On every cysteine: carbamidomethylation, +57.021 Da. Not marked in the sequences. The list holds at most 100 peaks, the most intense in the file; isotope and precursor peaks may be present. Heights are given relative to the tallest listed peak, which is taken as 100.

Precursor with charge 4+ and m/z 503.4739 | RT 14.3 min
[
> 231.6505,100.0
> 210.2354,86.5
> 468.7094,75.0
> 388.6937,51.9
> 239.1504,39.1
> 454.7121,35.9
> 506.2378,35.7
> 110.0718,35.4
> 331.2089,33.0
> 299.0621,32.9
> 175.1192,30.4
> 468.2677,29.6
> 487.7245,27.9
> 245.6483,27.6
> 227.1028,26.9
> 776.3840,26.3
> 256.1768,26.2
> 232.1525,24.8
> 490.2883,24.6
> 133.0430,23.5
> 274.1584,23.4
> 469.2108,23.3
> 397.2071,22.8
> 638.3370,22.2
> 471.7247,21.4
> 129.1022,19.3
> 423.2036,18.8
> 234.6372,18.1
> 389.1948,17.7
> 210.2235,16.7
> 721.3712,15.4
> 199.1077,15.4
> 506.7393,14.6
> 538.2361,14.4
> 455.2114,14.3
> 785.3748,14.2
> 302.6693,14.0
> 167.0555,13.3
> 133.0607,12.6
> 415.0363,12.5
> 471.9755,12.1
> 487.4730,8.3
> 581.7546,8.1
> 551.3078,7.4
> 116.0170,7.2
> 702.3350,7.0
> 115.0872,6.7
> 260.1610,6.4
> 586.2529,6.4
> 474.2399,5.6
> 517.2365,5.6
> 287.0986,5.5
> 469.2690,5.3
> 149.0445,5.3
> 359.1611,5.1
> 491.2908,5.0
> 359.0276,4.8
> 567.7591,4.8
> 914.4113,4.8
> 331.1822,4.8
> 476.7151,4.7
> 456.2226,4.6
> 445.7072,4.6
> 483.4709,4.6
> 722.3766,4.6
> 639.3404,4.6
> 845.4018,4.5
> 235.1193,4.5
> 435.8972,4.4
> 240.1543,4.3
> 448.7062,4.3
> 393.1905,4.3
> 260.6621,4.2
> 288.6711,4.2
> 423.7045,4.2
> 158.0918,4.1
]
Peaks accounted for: 175.12 = y1 | 331.21 = y3 | 468.27 = y4 | 234.64 = y4^2 | 702.34 = y6 | 538.24 = y9^2 | 359.16 = y9^3 | 256.18 = b2 | 490.29 = b4 | 245.65 = b4^2 | 274.16 = b5^2 | 302.67 = b6^2 | 331.18 = b7^2 | 776.38 = b8 | 388.69 = b8^2 | 468.71 = b9^2 | 517.24 = b10^2 | 581.75 = b11^2 | 158.09 = y1-NH3 | 551.31 = y5-CH4SO | 638.34 = y6-CH4SO | 785.37 = y7-CH4SO | 914.41 = y8-CH4SO | 506.24 = y9-CH4SO^2 | 239.15 = b2-NH3 | 487.47 = precursor-CH4SO^4 | 199.11 = int. PE-CO | 227.10 = int. PE | 235.12 = int. PH | 287.10 = int. GGGD | 110.07 = imm(H) | 133.04 = imm(C(cam)) | 240.15 = b2-NH3 13C | 389.19 = b8^2 13C | 469.21 = b9^2 13C | 469.27 = y4 13C | 491.29 = b4 13C | 506.74 = y9-CH4SO^2 13C | 639.34 = y6-CH4SO 13C
Leading candidate: VRPHGGGDCPEM(+15.99)SM(+15.99)HGVR
Probability correct: 99%
Modified residues: oxidation on M12 and oxidation on M14 | Molecular formula: C79H127N29O27S3 | Calculated mass: 2009.8618 Da | Error: +2.3 ppm | Share of listed intensity explained: 56%

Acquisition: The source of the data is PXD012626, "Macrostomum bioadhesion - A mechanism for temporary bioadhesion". Species sampled: Macrostomum lignano. Sample conditions: strain: DV1; material: tail tissue; extract: deglycosylated. The digest was prepared with trypsin. Instrument and fragmentation method: Q Exactive, HCD.